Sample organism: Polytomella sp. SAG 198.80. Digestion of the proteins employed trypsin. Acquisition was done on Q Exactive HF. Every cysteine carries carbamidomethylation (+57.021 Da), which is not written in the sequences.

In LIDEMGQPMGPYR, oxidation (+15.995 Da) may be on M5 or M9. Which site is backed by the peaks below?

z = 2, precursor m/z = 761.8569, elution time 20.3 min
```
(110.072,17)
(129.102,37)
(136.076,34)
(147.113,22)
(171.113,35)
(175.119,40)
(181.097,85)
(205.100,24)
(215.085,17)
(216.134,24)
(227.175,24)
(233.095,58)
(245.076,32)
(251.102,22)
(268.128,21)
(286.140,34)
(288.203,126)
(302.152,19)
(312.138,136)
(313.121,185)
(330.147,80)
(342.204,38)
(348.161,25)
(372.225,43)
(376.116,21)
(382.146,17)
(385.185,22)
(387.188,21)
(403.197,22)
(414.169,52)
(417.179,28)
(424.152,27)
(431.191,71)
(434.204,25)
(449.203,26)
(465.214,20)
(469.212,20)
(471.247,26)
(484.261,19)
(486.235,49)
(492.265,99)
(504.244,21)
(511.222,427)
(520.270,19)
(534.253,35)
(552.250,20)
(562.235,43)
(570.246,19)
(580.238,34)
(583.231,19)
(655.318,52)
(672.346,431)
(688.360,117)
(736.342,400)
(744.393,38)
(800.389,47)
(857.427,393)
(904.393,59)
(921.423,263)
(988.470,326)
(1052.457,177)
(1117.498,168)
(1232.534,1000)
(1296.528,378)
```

Site = M9; peptide = LIDEMGQPM(ox)GPYR. On the basis of y6 at 736.342 and y8 at 921.423, the site that fits is M9, not M5.

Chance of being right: 0.99
Assigned peaks:
175.119	y1
492.265	y4
736.342	y6
921.423	y8
1052.457	y9
1296.528	y11
227.175	b2
342.204	b3
471.247	b4
672.346	y6-CH4SO
857.427	y8-CH4SO
904.393	y8-NH3
988.470	y9-CH4SO
1232.534	y11-CH4SO
376.116	int(DEM)
562.235	int(PM(ox)GPY)
136.076	immonium Y